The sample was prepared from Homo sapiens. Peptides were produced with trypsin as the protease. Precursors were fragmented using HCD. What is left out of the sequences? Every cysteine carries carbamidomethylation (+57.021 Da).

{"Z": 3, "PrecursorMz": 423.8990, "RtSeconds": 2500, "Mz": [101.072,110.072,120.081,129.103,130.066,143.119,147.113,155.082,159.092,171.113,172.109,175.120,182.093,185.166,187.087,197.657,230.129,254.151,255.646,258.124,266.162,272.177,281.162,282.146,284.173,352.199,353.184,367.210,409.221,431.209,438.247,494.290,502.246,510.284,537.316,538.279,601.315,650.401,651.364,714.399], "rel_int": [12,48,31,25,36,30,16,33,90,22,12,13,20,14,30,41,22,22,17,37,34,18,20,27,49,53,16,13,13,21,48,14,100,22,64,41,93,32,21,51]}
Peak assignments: 101.072: a1, 110.072: Imm-H, 129.103: y1-H2O, 143.119: int(AV-CO), 147.113: y1, 159.092: Imm-W, 171.113: int(AV), 172.109: a2, 182.093: b2-H2O, 230.129: int(AW-CO), 258.124: int(AW), 266.162: y2-H2O, 281.162: b3-H2O, 282.146: b3-NH3, 284.173: y2, 352.199: b4-H2O, 353.184: b4-NH3, 367.210: y3-CH4SO, 431.209: y3, 438.247: y4-CH4SO, 502.246: y4, 537.316: y5-CH4SO, 538.279: b5-H2O, 601.315: y5, 650.401: y6-CH4SO, 651.364: b6-H2O, 714.399: y6
Peptide: QAVAWLVAM[Oxidation]HK
Match probability: 99%
Chemical formula: C58H92N16O14S
Share of listed intensity explained: 77%
Source protein: Zinc finger FYVE domain-containing protein 21 (ZFYVE21, Q9BQ24)
Location: 213-223
Protein's organism: Homo sapiens
Residues the ladder does not order: Q1-W5